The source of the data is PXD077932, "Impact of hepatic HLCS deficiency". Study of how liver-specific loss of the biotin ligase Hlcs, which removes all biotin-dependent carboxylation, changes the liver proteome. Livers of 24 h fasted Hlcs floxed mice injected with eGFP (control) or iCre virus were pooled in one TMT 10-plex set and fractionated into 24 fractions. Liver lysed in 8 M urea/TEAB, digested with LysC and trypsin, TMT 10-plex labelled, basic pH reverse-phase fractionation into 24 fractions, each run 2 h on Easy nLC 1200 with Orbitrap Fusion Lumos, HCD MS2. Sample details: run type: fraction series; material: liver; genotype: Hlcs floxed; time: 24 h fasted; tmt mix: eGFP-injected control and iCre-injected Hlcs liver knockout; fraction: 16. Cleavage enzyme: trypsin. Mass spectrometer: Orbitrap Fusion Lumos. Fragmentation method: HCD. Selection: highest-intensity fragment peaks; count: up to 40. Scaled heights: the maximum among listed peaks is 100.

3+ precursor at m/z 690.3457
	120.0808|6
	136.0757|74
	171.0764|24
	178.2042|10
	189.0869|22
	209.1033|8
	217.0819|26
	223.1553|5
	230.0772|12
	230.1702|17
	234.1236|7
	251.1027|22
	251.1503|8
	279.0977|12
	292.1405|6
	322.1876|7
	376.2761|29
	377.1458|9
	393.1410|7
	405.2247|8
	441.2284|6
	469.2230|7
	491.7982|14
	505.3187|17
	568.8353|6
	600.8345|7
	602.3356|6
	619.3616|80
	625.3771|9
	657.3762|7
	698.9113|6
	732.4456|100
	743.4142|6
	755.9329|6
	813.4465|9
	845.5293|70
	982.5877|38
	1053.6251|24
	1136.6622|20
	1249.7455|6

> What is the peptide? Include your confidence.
{"TDYDNFLM[+15.9949]AHLINEK[+229.1629]": 0.99}

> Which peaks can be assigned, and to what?
mz,ion
376.2761,y_1
505.3187,y_2
619.3616,y_3
732.4456,y_4
845.5293,y_5
982.5877,y_6
491.7982,y_6++
1053.6251,y_7
600.8345,y_8++
657.3762,y_9++
217.0819,b_2
602.3356,y_3-NH3
1136.6622,y_8-CH4SO
568.8353,y_8-CH4SO++
1249.7455,y_9-CH4SO
625.3771,y_9-CH4SO++
189.0869,a_2
209.1033,internal-AH
223.1553,internal-HL-CO
230.0772,internal-DN
251.1027,internal-DY-CO
251.1503,internal-HL
279.0977,internal-DY
322.1876,internal-AHL
377.1458,internal-DNF
393.1410,internal-YDN
469.2230,internal-LM[+15.9949]AH
120.0808,imm(F)
136.0757,imm(Y)
230.1702,intact tag

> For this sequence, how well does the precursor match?
The calculated m/z comes out at 690.3452, for an error of +0.7 ppm.

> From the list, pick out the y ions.
y1, y2, y3, y4, y5, y6, y7, y8 and y9.